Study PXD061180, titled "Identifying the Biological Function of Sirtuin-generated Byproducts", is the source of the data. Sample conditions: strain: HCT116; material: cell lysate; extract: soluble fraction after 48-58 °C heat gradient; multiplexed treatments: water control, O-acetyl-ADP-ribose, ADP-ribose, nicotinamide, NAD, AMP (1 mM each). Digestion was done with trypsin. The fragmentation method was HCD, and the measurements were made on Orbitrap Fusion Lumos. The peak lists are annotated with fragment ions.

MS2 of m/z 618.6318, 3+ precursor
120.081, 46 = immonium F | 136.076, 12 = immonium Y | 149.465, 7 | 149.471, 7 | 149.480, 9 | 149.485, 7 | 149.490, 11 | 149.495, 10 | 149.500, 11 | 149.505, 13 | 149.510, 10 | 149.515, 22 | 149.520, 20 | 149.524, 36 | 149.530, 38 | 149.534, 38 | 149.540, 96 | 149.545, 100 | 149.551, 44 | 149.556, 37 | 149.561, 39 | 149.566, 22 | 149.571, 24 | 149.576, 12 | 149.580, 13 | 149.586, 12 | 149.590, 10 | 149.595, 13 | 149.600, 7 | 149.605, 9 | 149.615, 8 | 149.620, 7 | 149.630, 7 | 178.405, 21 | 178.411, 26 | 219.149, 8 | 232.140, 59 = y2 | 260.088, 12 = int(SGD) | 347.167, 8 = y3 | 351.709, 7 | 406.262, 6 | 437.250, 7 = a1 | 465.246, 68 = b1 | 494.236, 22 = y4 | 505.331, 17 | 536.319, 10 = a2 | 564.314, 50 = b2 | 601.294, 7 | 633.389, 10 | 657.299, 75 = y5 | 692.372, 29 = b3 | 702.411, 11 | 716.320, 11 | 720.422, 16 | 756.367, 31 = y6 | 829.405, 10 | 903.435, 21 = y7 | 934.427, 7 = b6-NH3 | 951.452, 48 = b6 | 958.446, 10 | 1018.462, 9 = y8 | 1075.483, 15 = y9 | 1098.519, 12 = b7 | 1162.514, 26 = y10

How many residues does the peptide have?
13 residues.

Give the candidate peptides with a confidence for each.
1. [+304.2071]-C[+57.0215]VQSGDFVYFDGR 0.99

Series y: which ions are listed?
y2, y3, y4, y5, y6, y7, y8, y9 and y10.

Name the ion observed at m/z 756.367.
m/z 756.367 is due to y6, that is, the last 6 residues (VYFDGR), charge 1+.